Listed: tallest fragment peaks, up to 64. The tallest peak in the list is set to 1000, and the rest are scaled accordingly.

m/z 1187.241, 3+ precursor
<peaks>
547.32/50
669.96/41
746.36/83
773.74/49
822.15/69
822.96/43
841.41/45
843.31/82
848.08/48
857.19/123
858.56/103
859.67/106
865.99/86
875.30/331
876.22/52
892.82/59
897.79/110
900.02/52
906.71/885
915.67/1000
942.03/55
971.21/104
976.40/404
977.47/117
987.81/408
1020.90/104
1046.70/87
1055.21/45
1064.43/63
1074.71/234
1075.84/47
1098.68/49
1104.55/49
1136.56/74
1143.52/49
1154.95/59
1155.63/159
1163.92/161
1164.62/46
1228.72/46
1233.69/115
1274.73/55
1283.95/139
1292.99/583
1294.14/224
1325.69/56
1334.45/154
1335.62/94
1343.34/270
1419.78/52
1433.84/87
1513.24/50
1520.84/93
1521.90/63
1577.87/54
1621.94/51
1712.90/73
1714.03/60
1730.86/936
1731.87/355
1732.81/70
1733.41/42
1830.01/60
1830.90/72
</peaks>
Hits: {"K(tmt)SSVDIQSPEGGDNSVPLSSIEQTPNEESSNV": 0.90}
Matched intensity: 62% | Cleavages seen: 14 of 31 | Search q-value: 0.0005 | Source protein: Glycophorin-A (Gypa, P14220)
Peak annotations:
746.36 b5
858.56 y8-NH3
859.67 b6
865.99 b15 2+
875.30 y8
876.22 y8 isotope
915.67 b16 2+
976.40 y9
977.47 y9 isotope
987.81 b7
1020.90 b18 2+
1046.70 a8
1055.21 b19-H2O 2+
1074.71 b8
1075.84 b8 isotope
1098.68 b20-H2O 2+
1104.55 y10
1228.72 b22 2+
1233.69 y11
1283.95 b23-H2O 2+ or b10-NH3
1292.99 b23 2+
1334.45 b24-H2O 2+
1343.34 b24 2+
1433.84 y13
1513.24 b27 2+
1520.84 y14
1521.90 y14 isotope
1577.87 b28 2+
1730.86 y16 or b15

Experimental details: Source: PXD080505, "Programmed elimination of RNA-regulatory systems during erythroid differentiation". Species listed for the study: Homo sapiens and Mus musculus. Sorted reticulocytes lysed in urea, reduced/alkylated, chloroform-methanol precipitated, Trypsin/LysC digested, TMT labeled, pooled, basic pH reversed-phase fractionated (12 fractions), nanoLC on Accucore C18, Orbitrap Lumos/Ascend with FAIMS in SPS-MS3 mode. Protein cleavage by trypsin. The data were collected using CID fragmentation. Fragment masses are of low resolution, good to about 0.5 m/z.